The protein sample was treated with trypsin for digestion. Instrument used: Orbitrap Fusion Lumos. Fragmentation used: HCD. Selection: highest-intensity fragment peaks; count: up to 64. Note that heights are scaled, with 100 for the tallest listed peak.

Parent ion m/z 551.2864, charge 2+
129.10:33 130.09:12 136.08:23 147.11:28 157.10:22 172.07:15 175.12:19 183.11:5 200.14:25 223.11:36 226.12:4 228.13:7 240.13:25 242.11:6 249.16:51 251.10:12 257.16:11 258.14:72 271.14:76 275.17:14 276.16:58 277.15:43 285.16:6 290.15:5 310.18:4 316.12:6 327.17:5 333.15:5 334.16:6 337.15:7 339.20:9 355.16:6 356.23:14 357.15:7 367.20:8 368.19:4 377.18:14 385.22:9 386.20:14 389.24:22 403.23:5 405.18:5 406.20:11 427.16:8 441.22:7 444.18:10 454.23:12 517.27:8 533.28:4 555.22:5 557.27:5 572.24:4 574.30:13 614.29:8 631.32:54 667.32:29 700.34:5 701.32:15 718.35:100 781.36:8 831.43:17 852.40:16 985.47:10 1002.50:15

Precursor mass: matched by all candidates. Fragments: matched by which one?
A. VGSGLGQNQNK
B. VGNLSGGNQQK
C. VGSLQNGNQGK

B, i.e. VGNLSGGNQQK.

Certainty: 0.99
Annotation: 147.11 -> y1, 275.17 -> y2, 403.23 -> y3, 517.27 -> y4, 574.30 -> y5, 631.32 -> y6, 718.35 -> y7, 831.43 -> y8, 1002.50 -> y10, 157.10 -> b2, 271.14 -> b3, 130.09 -> y1-NH3, 257.16 -> y2-H2O, 258.14 -> y2-NH3, 385.22 -> y3-H2O, 386.20 -> y3-NH3, 557.27 -> y5-NH3, 614.29 -> y6-NH3, 700.34 -> y7-H2O, 701.32 -> y7-NH3, 985.47 -> y10-NH3, 367.20 -> b4-NH3, 454.23 -> b5-NH3, 129.10 -> a2, 172.07 -> internal-GN, 200.14 -> internal-NL-CO, 228.13 -> internal-NL, 285.16 -> internal-GNL, 316.12 -> internal-SGGN, 357.15 -> internal-GGNQ